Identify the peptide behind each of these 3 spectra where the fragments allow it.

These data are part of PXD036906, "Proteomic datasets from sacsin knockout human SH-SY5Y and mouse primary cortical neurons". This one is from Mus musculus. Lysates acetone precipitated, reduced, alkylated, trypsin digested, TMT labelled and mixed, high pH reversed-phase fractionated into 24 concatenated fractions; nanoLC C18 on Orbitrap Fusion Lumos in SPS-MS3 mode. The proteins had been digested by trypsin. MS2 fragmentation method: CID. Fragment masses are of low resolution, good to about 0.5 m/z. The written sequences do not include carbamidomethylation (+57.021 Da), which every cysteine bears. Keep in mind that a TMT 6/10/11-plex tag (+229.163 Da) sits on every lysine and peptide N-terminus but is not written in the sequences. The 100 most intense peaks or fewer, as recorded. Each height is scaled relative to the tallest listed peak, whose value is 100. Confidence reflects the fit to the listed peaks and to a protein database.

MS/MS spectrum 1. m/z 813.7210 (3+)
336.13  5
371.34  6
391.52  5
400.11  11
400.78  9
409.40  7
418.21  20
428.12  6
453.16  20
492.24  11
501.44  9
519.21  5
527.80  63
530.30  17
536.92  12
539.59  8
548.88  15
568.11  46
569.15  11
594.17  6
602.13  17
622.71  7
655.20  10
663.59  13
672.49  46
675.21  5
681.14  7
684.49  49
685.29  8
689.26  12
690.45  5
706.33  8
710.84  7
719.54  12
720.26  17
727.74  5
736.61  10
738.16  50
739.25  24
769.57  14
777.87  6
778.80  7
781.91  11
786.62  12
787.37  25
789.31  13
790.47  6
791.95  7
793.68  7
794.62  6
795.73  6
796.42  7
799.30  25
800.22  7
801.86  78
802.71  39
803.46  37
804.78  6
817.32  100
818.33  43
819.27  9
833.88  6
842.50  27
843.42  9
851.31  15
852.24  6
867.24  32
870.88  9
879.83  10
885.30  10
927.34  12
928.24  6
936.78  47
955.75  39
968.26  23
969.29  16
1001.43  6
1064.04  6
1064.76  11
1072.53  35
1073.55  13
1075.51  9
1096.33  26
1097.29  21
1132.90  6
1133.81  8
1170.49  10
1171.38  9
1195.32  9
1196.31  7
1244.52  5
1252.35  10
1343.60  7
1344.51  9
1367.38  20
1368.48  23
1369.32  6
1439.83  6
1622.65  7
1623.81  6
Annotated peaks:
* 400.11 = b2-H2O
* 418.21 = b2
* 453.16 = y3
* 548.88 = y9++
* 568.11 = y4
* 569.15 = y4 isotope
* 594.17 = b10++
* 602.13 = b4
* 622.71 = b11++
* 672.49 = b12++
* 675.21 = y12-H2O++
* 681.14 = y5
* 684.49 = y12++
* 689.26 = b5
* 690.45 = b5 isotope
* 710.84 = y13-H2O++
* 719.54 = y13++
* 736.61 = b13++
* 738.16 = y6
* 739.25 = y6 isotope
* 777.87 = b14-H2O++
* 789.31 = a6
* 799.30 = b6-H2O
* 817.32 = b6
* 818.33 = b6 isotope
* 842.50 = b15-H2O++
* 851.31 = b15++
* 867.24 = y7
* 870.88 = b16-H2O++
* 879.83 = b16++
* 927.34 = b17-H2O++
* 936.78 = b17++
* 968.26 = y8
* 969.29 = y8 isotope
* 1001.43 = b8
* 1072.53 = b9
* 1073.55 = b9 isotope
* 1075.51 = b19++
* 1096.33 = y9
* 1097.29 = y9 isotope
* 1132.90 = b20++
* 1195.32 = y10
* 1196.31 = y10 isotope
* 1244.52 = b11
* 1252.35 = y11
* 1343.60 = b12
* 1367.38 = y12
* 1622.65 = y15
* 1623.81 = y15 isotope
Best candidate: STPSSQPSAN(deam)GVQTEGLDYDR
Probability correct: 98%
Mods: deamidation on N10 | Chemical formula: C98[13C]4H160N27[15N]O41 | Monoisotopic mass: 2438.1400 Da | Precursor error: +0.5 ppm | Explained intensity: 58%

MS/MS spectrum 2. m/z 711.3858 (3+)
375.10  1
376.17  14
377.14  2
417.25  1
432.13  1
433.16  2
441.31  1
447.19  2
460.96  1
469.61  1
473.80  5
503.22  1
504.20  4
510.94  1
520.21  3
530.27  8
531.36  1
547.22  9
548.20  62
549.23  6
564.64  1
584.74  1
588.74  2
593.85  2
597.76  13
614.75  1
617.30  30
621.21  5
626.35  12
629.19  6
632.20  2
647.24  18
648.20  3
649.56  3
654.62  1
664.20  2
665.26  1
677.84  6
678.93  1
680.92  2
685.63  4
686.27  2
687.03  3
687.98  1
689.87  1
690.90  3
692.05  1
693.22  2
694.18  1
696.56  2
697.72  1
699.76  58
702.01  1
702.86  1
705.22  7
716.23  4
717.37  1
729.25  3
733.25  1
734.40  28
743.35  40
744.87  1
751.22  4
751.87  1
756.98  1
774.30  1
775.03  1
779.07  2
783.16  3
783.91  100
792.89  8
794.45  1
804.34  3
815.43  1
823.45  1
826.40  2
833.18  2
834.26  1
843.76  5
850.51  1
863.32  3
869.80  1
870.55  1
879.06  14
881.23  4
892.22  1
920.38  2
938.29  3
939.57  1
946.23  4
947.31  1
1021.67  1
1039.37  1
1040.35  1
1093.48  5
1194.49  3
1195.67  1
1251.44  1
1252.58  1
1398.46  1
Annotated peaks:
* 376.17 = y1
* 377.14 = y1 isotope
* 433.16 = y2
* 520.21 = y8++
* 530.27 = y3-H2O
* 531.36 = y3-H2O isotope
* 547.22 = b8++
* 548.20 = y3
* 549.23 = y3 isotope
* 588.74 = b9-H2O++
* 593.85 = y9++
* 597.76 = b9++
* 617.30 = b10-H2O++
* 626.35 = b10++
* 629.19 = y4-H2O
* 647.24 = y4
* 648.20 = y4 isotope
* 690.90 = b11-H2O++
* 699.76 = b11++
* 716.23 = y5-H2O
* 717.37 = y5-H2O isotope
* 734.40 = y5
* 743.35 = b12++
* 783.91 = b13-H2O++
* 792.89 = b13++
* 863.32 = y6-H2O
* 879.06 = b15++
* 938.29 = y7
* 1093.48 = b8
* 1194.49 = b9
* 1195.67 = b9 isotope
Best candidate: GGDINFLFTGFSVN(deam)GK
Probability correct: 99%
Mods: deamidation on N14 | Chemical formula: C93[13C]8H152N20[15N]2O28 | Monoisotopic mass: 2131.1356 Da | Precursor error: +0.0 ppm | Explained intensity: 79%

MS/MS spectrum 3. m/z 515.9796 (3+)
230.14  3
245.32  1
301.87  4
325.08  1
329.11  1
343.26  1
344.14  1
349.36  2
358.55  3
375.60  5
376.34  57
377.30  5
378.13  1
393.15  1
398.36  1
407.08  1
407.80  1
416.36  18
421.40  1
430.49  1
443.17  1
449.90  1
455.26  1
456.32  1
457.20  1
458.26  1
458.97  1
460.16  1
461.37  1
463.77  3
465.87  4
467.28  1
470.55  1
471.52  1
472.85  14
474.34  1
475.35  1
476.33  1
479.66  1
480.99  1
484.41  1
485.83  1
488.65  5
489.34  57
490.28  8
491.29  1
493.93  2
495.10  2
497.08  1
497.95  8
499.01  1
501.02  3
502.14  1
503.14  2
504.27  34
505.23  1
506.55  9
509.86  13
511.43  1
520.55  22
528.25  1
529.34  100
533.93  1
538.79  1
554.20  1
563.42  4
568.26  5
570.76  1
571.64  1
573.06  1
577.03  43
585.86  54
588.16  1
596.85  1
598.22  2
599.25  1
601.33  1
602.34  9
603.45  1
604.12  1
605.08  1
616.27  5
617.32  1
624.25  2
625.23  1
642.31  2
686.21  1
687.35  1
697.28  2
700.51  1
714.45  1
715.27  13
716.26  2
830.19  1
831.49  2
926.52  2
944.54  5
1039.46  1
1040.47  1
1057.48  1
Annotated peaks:
* 301.87 = y3++
* 349.36 = b5-H2O++
* 376.34 = y1
* 377.30 = y1 isotope
* 416.36 = y5++
* 463.77 = b7-H2O++
* 465.87 = y6++
* 472.85 = b7++
* 489.34 = y2
* 490.28 = y2 isotope
* 520.55 = b8-H2O++
* 529.34 = b3 or b8++
* 577.03 = b9-H2O++
* 585.86 = b9++
* 598.22 = b4-H2O
* 599.25 = b4-H2O isotope
* 602.34 = y3
* 603.45 = y3 isotope
* 616.27 = b4
* 617.32 = b4 isotope
* 715.27 = b5
* 716.26 = b5 isotope
* 831.49 = y5
* 926.52 = b7-H2O
* 944.54 = b7
Best candidate: DLASVN(deam)NLLK
Probability correct: 70%
Could also be: DLASVNN(deam)LLK (30%)
These differ only in where the modification sits.